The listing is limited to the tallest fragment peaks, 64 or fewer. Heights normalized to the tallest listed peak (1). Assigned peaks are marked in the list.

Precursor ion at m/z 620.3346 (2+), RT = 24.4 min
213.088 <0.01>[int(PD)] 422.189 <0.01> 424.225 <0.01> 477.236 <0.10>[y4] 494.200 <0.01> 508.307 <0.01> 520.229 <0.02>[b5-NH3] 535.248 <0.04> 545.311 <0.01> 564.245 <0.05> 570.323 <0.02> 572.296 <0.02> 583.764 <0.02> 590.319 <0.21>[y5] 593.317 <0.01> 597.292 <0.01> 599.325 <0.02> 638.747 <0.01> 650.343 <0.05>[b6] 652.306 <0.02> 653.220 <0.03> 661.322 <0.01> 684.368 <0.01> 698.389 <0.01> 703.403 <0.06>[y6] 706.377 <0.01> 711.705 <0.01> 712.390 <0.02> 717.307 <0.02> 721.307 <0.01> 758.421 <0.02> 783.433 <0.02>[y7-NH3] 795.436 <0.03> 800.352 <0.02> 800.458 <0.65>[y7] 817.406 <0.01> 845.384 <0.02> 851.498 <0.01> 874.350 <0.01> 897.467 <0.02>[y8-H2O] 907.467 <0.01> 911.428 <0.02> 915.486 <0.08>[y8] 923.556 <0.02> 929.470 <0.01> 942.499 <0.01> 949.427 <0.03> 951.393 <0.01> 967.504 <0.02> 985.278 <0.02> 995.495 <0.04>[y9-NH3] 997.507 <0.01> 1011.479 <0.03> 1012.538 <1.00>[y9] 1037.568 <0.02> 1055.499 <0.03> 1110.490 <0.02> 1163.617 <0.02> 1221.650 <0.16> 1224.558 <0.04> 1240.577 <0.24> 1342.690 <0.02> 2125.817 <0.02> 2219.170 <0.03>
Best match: QVPDPLLSSQR [0.99]
PTMs: none
Monoisotopic mass: 1238.6619 Da
Mass error: -5.8 ppm
Protein match: Rho GTPase-activating protein 30 (ARHGAP30, Q7Z6I6)
Species: Homo sapiens
Observed mass: 1238.655 Da
Residues the ladder does not order: Q1-V2, S8-R11

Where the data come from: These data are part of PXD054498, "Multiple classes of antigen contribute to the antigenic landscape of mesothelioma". Organism: Homo sapiens. Conditions of this sample: material: pleural effusion cells; clinical group: epithelioid malignant pleural mesothelioma; extract: HLA class I peptides (W6/32 immunoprecipitation). Was there a digestion step? No, the peptides were measured without protease treatment. The measurements were made on Bruker Daltonics timsTOF series.